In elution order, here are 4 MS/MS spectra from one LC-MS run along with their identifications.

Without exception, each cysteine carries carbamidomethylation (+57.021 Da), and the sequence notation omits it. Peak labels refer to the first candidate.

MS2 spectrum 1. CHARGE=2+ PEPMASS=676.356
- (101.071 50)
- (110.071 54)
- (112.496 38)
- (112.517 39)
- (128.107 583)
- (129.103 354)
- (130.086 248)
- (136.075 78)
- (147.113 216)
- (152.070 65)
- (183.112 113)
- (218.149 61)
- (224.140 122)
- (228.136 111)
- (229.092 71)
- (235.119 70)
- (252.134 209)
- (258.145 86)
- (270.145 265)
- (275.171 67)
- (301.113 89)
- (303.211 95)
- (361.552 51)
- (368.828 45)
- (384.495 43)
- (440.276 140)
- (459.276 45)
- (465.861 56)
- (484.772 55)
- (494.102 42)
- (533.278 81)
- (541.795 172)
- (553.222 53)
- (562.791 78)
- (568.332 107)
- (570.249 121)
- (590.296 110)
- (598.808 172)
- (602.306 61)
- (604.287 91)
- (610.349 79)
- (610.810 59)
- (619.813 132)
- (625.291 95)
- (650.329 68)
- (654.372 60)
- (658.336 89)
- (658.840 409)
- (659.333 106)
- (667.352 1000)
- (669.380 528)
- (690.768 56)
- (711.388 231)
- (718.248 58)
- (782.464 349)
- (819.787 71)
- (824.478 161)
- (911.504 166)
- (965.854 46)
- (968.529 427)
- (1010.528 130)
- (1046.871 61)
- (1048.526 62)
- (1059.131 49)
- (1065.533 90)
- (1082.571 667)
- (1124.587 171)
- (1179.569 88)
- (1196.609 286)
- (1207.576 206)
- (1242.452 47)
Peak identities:
imm(Q) 101.071
imm(H) 110.071
a1 128.107
y1-H2O 129.103
y1-NH3 130.086
y1 147.113
int NN 229.092
b2-H2O 252.134
b2 270.145
int NGE 301.113
y2 303.211
y3 440.276
y8^2 484.772
y9-NH3^2 533.278
y9^2 541.795
b5-NH3 553.222
y4 568.332
b5 570.249
y10-NH3^2 590.296
y10^2 598.808
precursor-H2O^2 667.352
y5 669.380
y6 782.464
y7 911.504
y8 968.529
y9-NH3 1065.533
y9 1082.571
y10 1196.609
Possible sequences:
1. [Acetyl]-LNNGEITQHRK: 99%
Intensity explained: 63%

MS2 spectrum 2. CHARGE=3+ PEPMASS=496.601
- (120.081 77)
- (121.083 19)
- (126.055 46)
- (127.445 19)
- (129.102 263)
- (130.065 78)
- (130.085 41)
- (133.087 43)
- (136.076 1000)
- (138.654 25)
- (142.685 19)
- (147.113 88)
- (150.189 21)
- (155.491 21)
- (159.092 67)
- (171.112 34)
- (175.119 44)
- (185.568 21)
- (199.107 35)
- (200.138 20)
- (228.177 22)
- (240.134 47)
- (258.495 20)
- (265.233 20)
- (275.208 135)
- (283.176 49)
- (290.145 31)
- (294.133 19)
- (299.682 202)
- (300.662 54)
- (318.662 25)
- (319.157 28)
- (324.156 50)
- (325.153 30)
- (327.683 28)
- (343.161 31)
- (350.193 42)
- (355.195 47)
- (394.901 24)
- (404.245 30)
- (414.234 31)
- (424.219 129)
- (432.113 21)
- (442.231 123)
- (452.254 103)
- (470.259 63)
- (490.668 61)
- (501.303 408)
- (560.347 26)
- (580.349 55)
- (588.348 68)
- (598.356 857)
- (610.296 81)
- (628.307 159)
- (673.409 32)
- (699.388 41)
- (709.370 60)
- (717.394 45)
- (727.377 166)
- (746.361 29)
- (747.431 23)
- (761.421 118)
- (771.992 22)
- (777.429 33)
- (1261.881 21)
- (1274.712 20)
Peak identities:
y1-H2O 129.102
y1-NH3 130.085
imm(Y) 136.076
y1 147.113
imm(W) 159.092
y2 275.208
y5^2 299.682
int PPE 324.156
b3-H2O 325.153
b3 343.161
int PEK 355.195
a4 414.234
b4-H2O 424.219
b4 442.231
int PPEK 452.254
y4 501.303
y5-H2O 580.349
y5 598.356
b5-H2O 610.296
b5 628.307
a6 699.388
b6-H2O 709.370
b6 727.377
y6 761.421
Possible sequences:
1. [Acetyl]-GDKVWVYPPEKK: 99%
Intensity explained: 75%

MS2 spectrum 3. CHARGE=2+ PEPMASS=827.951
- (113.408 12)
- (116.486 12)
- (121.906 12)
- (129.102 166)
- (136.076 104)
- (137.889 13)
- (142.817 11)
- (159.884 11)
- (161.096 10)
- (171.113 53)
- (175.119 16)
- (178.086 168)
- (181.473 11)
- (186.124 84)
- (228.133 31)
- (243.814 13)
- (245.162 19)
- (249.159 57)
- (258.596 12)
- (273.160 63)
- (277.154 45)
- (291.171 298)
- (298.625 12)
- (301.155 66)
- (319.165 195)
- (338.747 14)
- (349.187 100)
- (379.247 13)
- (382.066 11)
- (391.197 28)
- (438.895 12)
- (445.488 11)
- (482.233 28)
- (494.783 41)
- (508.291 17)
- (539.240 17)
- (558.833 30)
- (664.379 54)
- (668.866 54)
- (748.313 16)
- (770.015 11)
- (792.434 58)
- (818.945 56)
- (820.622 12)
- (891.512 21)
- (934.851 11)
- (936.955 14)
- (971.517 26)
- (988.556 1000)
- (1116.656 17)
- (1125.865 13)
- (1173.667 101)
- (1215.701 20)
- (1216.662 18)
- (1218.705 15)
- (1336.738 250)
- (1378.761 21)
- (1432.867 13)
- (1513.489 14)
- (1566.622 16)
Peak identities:
imm(Y) 136.076
int VA 171.113
y1 175.119
a1 178.086
int GK 186.124
int VQ 228.133
int IY-CO 249.159
int IY 277.154
a2 291.171
b2-H2O 301.155
b2 319.165
int YGK 349.187
int GVAY 391.197
b3 482.233
y9^2 494.783
y4 508.291
b4 539.240
y10^2 558.833
y6 664.379
y12^2 668.866
y7 792.434
precursor-H2O^2 818.945
y8 891.512
y9-NH3 971.517
y9 988.556
y10 1116.656
y11 1173.667
y12 1336.738
Possible sequences:
1. [Acetyl]-YIYGKPVQGVAYVR: 99%
Intensity explained: 83%

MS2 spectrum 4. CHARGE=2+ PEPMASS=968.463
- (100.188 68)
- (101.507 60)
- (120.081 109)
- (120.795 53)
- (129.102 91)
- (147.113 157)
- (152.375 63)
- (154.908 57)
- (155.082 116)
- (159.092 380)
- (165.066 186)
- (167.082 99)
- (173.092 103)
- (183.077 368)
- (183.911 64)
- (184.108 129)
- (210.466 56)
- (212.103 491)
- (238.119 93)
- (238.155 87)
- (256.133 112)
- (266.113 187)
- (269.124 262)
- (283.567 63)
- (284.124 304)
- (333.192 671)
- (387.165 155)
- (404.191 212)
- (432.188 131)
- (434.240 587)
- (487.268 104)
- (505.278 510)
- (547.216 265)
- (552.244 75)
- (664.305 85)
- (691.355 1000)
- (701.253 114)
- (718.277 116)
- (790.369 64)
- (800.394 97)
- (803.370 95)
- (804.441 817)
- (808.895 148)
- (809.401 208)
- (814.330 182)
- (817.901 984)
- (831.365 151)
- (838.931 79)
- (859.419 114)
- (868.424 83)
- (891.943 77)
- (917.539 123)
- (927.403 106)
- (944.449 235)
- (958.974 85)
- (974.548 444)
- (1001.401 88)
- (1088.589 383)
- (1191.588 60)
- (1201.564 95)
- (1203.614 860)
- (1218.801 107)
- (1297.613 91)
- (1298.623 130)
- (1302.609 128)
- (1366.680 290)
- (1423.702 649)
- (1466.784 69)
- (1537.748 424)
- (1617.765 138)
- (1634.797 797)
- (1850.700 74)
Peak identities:
y1-H2O 129.102
y1 147.113
imm(W) 159.092
a2 173.092
b2-H2O 183.077
int PN-CO 184.108
int PN 212.103
int PNG 269.124
b3-H2O 284.124
y2 333.192
int PNGY 432.188
y3 434.240
y4-H2O 487.268
y4 505.278
int PNGYD 547.216
b6-H2O 552.244
y5 691.355
y6 804.441
y14-H2O^2 808.895
y14-H2O^2 isotope 809.401
y14^2 817.901
y15-H2O^2 859.419
y15^2 868.424
y8 974.548
b10-H2O 1001.401
y9 1088.589
y10 1203.614
y11 1366.680
y12 1423.702
y13 1537.748
y14-NH3 1617.765
y14 1634.797
Possible sequences:
1. [Acetyl]-ASTPNGYDNGIIWATWK: 99%
Intensity explained: 74%

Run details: The sample under study is from Homo sapiens. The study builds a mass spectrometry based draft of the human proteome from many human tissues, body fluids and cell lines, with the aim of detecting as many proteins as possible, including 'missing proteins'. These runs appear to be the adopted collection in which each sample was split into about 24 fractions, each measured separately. Digest: trypsin. Peptides were fragmented with HCD.